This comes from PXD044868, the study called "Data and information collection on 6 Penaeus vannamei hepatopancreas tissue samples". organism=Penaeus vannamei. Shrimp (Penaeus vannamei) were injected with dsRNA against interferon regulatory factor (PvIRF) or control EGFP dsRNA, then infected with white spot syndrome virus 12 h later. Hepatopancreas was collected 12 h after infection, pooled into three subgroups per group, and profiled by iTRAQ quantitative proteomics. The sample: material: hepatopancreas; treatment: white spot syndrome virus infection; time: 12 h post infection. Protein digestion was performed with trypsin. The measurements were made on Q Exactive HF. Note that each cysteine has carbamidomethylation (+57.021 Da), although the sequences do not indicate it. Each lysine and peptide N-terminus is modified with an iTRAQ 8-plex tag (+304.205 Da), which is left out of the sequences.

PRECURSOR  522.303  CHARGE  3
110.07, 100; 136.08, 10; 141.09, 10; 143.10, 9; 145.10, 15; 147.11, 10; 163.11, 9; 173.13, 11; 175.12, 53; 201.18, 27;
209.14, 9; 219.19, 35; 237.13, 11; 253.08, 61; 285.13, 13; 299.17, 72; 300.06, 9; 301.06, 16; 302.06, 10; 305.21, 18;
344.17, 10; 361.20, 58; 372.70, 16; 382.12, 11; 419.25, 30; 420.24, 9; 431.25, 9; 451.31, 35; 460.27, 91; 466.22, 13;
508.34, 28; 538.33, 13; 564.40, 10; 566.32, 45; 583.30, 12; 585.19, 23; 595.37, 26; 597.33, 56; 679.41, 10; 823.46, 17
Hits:
- NFLSGFSGK (99%)
Modified residues: only the fixed ones
Molecular formula: C58[13C]14H113N17[15N]2O19
Explained intensity: 21%
Bonds covered: 7 of 8
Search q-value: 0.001
Termini: one end was not made by the enzyme
Order not shown by the fragments: S4-G5
Assigned peaks:
y1 +K: 451.31
y2 +G: 508.34
y3 +S: 595.37
b1 +N: 419.25
b2 +F: 566.32
b3 +L: 679.41
b5 +SG: 823.46
a2: 538.33
tag ion: 305.21